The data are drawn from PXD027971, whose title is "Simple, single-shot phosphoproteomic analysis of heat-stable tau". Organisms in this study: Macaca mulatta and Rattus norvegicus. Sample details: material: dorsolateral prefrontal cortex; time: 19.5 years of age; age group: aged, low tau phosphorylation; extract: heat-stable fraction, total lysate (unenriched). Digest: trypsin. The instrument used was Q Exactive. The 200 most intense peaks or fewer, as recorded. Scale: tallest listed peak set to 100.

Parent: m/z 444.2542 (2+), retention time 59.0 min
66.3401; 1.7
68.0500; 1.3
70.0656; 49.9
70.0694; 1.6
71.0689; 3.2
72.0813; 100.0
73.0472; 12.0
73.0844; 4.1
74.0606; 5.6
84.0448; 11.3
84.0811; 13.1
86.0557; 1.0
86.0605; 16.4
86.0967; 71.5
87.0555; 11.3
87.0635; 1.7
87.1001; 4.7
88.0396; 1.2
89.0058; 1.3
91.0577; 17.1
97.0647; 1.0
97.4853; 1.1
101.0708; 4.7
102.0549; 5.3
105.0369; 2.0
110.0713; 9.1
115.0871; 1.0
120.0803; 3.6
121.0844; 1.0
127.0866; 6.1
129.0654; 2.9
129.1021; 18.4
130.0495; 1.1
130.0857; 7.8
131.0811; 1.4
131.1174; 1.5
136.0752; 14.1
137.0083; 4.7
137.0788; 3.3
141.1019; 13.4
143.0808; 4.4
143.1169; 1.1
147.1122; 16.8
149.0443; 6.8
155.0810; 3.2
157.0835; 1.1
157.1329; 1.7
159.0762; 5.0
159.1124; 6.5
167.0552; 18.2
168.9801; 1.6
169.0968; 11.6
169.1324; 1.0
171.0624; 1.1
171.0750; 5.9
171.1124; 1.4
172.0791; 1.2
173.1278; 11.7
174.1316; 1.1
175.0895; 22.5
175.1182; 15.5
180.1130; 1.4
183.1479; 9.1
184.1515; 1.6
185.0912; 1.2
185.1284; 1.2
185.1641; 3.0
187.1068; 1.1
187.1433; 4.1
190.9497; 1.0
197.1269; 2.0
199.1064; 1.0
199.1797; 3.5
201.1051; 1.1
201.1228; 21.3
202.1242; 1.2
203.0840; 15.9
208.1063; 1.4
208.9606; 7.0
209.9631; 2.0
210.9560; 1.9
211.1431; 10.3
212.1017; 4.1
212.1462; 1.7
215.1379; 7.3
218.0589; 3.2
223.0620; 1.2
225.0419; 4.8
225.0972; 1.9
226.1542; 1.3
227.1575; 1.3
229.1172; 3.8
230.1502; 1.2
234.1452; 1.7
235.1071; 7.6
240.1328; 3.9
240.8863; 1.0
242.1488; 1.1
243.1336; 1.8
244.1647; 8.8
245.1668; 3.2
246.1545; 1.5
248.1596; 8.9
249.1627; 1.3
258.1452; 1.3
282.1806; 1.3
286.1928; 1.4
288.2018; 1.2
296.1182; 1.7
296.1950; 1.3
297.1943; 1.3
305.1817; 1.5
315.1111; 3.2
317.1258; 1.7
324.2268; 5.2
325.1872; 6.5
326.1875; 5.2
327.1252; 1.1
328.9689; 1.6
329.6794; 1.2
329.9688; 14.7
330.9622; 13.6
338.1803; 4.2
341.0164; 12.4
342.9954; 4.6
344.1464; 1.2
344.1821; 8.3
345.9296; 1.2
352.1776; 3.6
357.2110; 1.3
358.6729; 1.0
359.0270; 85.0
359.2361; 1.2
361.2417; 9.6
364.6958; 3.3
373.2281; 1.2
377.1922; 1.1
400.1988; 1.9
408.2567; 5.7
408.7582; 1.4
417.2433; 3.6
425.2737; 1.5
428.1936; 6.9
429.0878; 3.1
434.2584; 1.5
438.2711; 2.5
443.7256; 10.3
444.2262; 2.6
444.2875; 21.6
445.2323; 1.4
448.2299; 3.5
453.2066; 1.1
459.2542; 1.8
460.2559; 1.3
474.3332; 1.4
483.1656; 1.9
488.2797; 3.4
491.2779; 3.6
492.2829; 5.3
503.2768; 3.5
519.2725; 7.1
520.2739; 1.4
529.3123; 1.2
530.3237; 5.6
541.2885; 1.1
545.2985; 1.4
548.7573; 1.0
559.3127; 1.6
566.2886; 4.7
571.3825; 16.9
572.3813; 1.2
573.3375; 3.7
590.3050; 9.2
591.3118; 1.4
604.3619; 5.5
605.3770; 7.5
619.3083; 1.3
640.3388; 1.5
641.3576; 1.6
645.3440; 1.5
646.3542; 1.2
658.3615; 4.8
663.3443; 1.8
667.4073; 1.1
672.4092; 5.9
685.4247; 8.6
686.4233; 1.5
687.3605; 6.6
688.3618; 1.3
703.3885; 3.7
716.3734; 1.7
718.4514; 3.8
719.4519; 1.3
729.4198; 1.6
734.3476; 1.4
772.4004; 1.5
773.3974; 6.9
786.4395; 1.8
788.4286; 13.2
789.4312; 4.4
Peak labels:
| m/z | ion |
|---|---|
| 147.1122 | y1 |
| 248.1596 | y2 |
| 361.2417 | y3 |
| 474.3332 | y4 |
| 571.3825 | y5 |
| 286.1928 | y5++ |
| 685.4247 | y6 |
| 788.4286 | y7 |
| 203.0840 | b2 |
| 317.1258 | b3 |
| 640.3388 | b6 |
| 129.1021 | y1-H2O |
| 130.0857 | y1-NH3 |
| 230.1502 | y2-H2O |
| 667.4073 | y6-H2O |
| 175.0895 | a2 |
| 315.1111 | CNP internal |
| 324.2268 | PII internal |
| 325.1872 | NPI internal |
| 425.2737 | PIIT internal |
| 428.1936 | CNPI internal |
| 438.2711 | NPII internal |
| 70.0656 | immonium P |
| 72.0813 | immonium V |
| 74.0606 | immonium T |
| 84.0811 | immonium K-NH3 |
| 86.0967 | immonium L/I |
| 87.0555 | immonium N |
| 71.0689 | immonium P M+1 |
| 73.0844 | immonium V M+1 |
| 87.1001 | immonium L/I M+1 |
| 249.1627 | y2 M+1 |
| 572.3813 | y5 M+1 |
| 686.4233 | y6 M+1 |
| 789.4312 | y7 M+1 |
Interpretation: VCNPIITK
Chance of being right: 0.70
Close rivals: none
Precursor neutral mass: 886.494 Da